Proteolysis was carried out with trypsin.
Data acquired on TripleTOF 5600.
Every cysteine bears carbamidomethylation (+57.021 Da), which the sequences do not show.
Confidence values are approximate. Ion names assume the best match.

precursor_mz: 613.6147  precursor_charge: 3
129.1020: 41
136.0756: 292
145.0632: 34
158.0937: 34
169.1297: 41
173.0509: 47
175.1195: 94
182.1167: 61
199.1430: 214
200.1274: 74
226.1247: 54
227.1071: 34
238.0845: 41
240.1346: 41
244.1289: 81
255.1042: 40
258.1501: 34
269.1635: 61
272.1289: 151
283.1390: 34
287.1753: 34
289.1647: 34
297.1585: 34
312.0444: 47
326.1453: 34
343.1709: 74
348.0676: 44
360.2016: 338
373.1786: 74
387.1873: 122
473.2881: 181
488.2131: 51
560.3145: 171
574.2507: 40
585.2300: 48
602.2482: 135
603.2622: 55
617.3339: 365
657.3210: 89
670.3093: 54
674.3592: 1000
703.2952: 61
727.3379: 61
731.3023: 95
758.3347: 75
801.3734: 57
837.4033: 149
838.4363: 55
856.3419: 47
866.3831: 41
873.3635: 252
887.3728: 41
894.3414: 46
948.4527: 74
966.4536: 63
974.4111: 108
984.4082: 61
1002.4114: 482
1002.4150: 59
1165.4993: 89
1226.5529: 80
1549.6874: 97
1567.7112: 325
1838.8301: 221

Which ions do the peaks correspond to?
| m/z | ion |
|---|---|
| 136.0756 | imm. Y |
| 145.0632 | a2 |
| 158.0937 | y1-NH3 |
| 175.1195 | y1 |
| 244.1289 | a3 |
| 272.1289 | b3 |
| 289.1647 | y2 |
| 343.1709 | y3-NH3 |
| 360.2016 | y3 |
| 473.2881 | y4 |
| 488.2131 | internal DRTD |
| 560.3145 | y5 |
| 617.3339 | y6 |
| 657.3210 | y7-NH3 |
| 674.3592 | y7 |
| 727.3379 | y13^2+ |
| 731.3023 | b14-H2O^2+ |
| 758.3347 | b7 |
| 856.3419 | b8-NH3 |
| 873.3635 | b8 |
| 948.4527 | y9-H2O |
| 966.4536 | y9 |
| 984.4082 | b9-H2O |
| 1002.4114 | b9 |
| 1165.4993 | y11-NH3 |
| 1549.6874 | y14-H2O |
| 1567.7112 | y14 |
| 1838.8301 | p |

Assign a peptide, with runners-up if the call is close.
DGVNDRTDEYGGSLANR, probability 0.99

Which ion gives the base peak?
The ion y7 accounts for m/z 674.3592: the last 7 residues (GGSLANR), charge 1+.

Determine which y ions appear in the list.
y1, y2, y3, y4, y5, y6, y7, y9, y13 and y14.